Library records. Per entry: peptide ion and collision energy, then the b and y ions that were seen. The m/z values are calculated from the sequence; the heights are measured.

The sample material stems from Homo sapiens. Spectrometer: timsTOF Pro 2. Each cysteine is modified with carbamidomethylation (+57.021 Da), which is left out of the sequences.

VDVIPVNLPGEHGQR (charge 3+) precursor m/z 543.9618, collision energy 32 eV
[215.103,100] b2 / [314.171,31] b3 / [390.691,44] y7++ / [427.255,55] b4 / [497.258,25] y4 / [504.254,43] y9++ /
[553.789,57] y10++ / [602.315,65] y11++ / [683.322,57] y6 / [708.391,50] y13++ / [780.375,89] y7 / [893.459,37] y8 /
[1007.502,31] y9 / [1106.570,31] y10

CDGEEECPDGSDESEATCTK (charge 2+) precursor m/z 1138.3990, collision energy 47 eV
[333.086,28] b3 / [408.191,63] y3 / [509.239,54] y4 / [591.172,100] b5 / [720.214,63] b6 / [796.351,77] y7 /
[880.245,41] b7 / [977.298,61] b8 / [1040.420,41] y9 / [1092.324,45] b9 / [1184.474,80] y11 / [1396.553,7] y13

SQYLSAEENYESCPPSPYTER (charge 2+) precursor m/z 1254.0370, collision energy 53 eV
[379.161,57] b3 / [665.325,100] y5 / [779.357,43] b7 / [849.410,59] y7 / [908.400,81] b8 / [946.463,39] y8 /
[1314.548,43] b11 / [1322.568,6] y11

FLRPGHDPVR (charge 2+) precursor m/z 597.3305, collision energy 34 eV
[371.240,100] y3 / [417.261,73] b3 / [680.347,8] y6 / [777.400,14] y7 / [823.421,59] b7

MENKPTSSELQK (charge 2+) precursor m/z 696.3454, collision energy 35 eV
[261.090,46] b2 / [388.255,58] y3 / [503.228,30] b4 / [517.298,30] y4 / [691.362,100] y6 / [792.410,46] y7 /
[889.463,91] y8 / [1004.435,50] b9 / [1117.519,12] b10

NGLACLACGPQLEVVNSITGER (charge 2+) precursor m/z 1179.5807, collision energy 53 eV
[285.156,70] b3 / [356.193,43] b4 / [361.183,49] y3 / [462.231,64] y4 / [516.224,64] b5 / [575.315,47] y5 /
[629.308,64] b6 / [662.347,100] y6 / [700.345,37] b7 / [776.390,58] y7 / [875.458,31] y8 / [974.527,70] y9 /
[1103.569,50] y10 / [1384.635,28] b13 / [1441.765,39] y13 / [1483.703,30] b14 / [1658.817,23] y15

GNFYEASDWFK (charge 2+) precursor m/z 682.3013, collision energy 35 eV
[294.181,31] y2 / [319.140,37] b3 / [480.261,59] y3 / [482.203,41] b4 / [595.287,48] y4 / [682.283,52] b6 /
[682.320,43] y5 / [753.357,40] y6 / [769.315,28] b7 / [882.399,100] y7 / [1045.463,77] y8 / [1192.531,69] y9

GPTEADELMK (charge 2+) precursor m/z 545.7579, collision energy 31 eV
[256.129,21] b3 / [278.153,16] y2 / [385.172,11] b4 / [391.237,30] y3 / [456.209,9] b5 / [520.280,24] y4 /
[571.236,15] b6 / [635.307,46] y5 / [700.278,15] b7 / [706.344,100] y6 / [813.362,8] b8 / [835.387,60] y7 /
[936.434,74] y8 / [944.403,15] b9 / [1033.487,6] y9

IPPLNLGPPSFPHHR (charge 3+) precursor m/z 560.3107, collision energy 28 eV
[312.178,74] y2 / [487.751,100] y8++ / [535.324,82] b5 / [546.290,73] y4 / [686.368,73] y12++ / [693.358,58] y5 /
[705.429,49] b7 / [734.894,43] y13++ / [780.390,58] y6 / [877.443,67] y7 / [974.495,52] y8 / [1031.517,52] y9 /
[1258.644,49] y11